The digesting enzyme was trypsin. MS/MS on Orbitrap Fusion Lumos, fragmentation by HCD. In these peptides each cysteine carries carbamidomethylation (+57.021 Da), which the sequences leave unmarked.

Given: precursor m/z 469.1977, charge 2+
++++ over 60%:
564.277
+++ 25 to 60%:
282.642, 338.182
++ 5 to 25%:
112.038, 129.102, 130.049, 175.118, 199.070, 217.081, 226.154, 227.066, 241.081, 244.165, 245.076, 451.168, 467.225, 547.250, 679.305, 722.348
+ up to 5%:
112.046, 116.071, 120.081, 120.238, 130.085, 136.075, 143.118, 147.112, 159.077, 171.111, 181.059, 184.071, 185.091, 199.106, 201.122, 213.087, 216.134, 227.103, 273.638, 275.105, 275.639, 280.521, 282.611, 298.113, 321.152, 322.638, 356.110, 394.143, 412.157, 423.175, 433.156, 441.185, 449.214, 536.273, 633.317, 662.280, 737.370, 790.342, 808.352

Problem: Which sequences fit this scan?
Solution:
1) [Acetyl]-SEDPEYR [0.99]

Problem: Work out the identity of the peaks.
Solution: 130.05 b1, 136.08 Imm-Y, 175.12 y1, 185.09 DP-28 internal, 199.11 PE-28 internal, 213.09 DP internal, 217.08 ED-28 internal, 227.07 ED-18 internal, 227.10 PE internal, 241.08 b2-18, 245.08 ED internal, 273.64 y4-18^2, 282.64 y4^2, 321.15 y2-17, 338.18 y2, 356.11 b3-18, 449.21 y3-18, 467.23 y3, 547.25 y4-17, 564.28 y4, 662.28 y5-17, 679.31 y5, 790.34 y6-18, 808.35 y6

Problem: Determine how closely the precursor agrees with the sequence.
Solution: The calculated m/z is 469.1985, so the error is -1.8 ppm.